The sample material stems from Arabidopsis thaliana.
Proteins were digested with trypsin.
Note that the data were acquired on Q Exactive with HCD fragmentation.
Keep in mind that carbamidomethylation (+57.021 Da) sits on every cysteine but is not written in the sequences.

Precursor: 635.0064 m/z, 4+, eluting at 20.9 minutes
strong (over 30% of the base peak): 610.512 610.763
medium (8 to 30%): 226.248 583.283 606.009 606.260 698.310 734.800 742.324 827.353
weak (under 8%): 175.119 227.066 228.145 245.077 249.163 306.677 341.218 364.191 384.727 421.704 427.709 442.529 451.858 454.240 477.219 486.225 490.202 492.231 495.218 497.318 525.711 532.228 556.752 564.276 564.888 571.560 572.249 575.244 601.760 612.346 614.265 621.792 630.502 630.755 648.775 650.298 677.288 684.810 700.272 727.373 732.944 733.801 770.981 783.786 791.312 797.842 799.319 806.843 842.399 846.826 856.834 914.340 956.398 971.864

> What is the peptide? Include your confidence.
RAPEEDEEDS[Phospho]GDEDDDRPPKR
ID confidence: 98%
Other candidates: -

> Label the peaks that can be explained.
175.119,y1
497.318,y4
249.163,y4^2+
384.727,y6^2+
564.276,y9^2+
621.792,y10^2+
650.298,y11^2+
733.801,y12^2+
791.312,y13^2+
228.145,b2
454.240,b4
583.283,b5
698.310,b6
827.353,b7
956.398,b8
684.810,y12-98^2+
742.324,y13-98^2+
806.843,y14-98^2+
846.826,y14-18^2+
971.864,b17-98^2+
610.512,prec-98^4+
630.502,prec-18^4+
630.755,prec-17^4+
227.066,int ED-18
245.077,int ED
610.763,prec-98^4+ isotope

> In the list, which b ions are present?
b2, b4, b5, b6, b7 and b8.